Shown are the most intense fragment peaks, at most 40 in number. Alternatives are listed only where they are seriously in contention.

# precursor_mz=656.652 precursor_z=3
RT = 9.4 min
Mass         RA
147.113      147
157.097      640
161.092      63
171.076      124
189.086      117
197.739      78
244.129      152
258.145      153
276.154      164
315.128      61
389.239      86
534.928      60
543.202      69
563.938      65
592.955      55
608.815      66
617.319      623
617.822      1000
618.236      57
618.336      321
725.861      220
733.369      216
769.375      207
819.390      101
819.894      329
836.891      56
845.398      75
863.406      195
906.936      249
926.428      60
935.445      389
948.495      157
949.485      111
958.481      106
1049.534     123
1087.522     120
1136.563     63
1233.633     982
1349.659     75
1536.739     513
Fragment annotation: 147.113 [y1 +K] | 276.154 [y2 +E] | 389.239 [y3 +I] | 618.336 [y5 +TQ] | 733.369 [y6 +D] | 948.495 [y8 +SK] | 1049.534 [y9 +T] | 1136.563 [y10 +S] | 1233.633 [y11 +P] | 617.319 [y11++] | 1536.739 [y14 +STD] | 819.390 [y15++ +T] | 157.097 [b2 +VG] | 244.129 [b3 +S] | 258.145 [y2-H2O] | 608.815 [y11-NH3++] | 926.428 [y18-NH3++] | 161.092 [internal ST-CO] | 171.076 [internal ST-H2O] | 189.086 [internal ST]
Hits:
1. VGSSTSTDPSTSKDTQIEK | 99%
Modified residues: none
Formula: C79H134N22O36
Calculated mass: 1966.9331 Da
Bonds covered: 13 of 18
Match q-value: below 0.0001
Species: Sordaria macrospora
Observed mass: 1966.934 Da
Residues whose order the peaks leave open: V1-G2, S6-D8, S12-K13, T15-Q16

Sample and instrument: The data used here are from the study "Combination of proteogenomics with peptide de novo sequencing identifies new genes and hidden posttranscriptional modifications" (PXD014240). The sample was taken from Sordaria macrospora. Recorded for this sample: strain: R19027 (wild type); genotype: wild type; genome: PRJNA391581; material: mycelium; time: 7 days; medium: BMM liquid medium; method: trypsin digestion, pH 8. Proteolytic enzyme: trypsin.